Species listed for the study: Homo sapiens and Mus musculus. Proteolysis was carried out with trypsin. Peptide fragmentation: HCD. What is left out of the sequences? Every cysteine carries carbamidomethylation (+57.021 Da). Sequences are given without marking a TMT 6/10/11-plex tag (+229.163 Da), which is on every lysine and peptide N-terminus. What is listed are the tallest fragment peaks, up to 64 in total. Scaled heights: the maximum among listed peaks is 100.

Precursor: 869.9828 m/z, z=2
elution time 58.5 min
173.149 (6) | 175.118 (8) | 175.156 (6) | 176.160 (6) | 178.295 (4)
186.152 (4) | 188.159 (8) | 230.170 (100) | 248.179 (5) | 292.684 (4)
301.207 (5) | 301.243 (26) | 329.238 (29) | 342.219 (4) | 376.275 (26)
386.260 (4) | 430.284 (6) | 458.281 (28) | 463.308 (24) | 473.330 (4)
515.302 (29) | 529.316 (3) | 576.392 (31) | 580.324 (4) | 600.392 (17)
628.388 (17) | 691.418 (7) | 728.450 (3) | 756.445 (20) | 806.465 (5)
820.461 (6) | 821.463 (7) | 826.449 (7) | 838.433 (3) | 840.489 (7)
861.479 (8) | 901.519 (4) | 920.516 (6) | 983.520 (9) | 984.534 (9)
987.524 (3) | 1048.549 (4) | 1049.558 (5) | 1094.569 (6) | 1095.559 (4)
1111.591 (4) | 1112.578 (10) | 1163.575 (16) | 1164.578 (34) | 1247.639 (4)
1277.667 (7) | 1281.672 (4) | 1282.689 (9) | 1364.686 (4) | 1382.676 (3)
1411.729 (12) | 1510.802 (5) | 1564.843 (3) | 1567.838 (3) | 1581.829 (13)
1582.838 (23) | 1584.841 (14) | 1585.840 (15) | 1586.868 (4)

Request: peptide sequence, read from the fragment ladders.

The precursor, m/z 869.9828 with charge state 2+, has neutral mass 1737.951 Da.

y ions in order from the C-terminus, measured from water plus a proton (19.018):
y1 376.275: +357.257 = K(+229.16)
y2 463.308: +87.033 = S
y3 576.392: +113.084 = L/I
y4 691.418: +115.026 = D
y5 820.461: +129.043 = E
y6 983.520: +163.059 = Y
y7 1111.591: +128.071 = Q
From: last y ion; to: whole peptide (MH+); difference: 627.37 = a stretch of undetermined residues

The b ions, taken from the N-terminus, build up from a proton (1.007):
b1 329.238: +328.231 = V with the terminal +229.16
b2 458.281: +129.043 = E
b3 515.302: +57.021 = G
b4 628.388: +113.086 = L/I
b5 756.445: +128.057 = Q
b7 1048.549: +292.104 = possibly E + Y
b8 1163.575: +115.026 = D
Taking water and the last b ion from MH+ leaves 557.37 = a stretch of undetermined residues

The spectrum is assigned to VEGIQYEDISK, calculated mass 1737.955 Da. The masses do not tell L from I, so that choice is not read from the ladders.

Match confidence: almost certain, 99%
Ion assignments: 230.170 (tag ion), 301.243 (a1), 329.238 (b1), 376.275 (y1), 430.284 (a2), 458.281 (b2), 463.308 (y2), 515.302 (b3), 576.392 (y3), 600.392 (a4), 628.388 (b4), 691.418 (y4), 728.450 (a5), 756.445 (b5), 820.461 (y5), 861.479 (precursor-NH3^2), 983.520 (y6), 1048.549 (b7), 1049.558 (b7 M+1), 1111.591 (y7), 1163.575 (b8)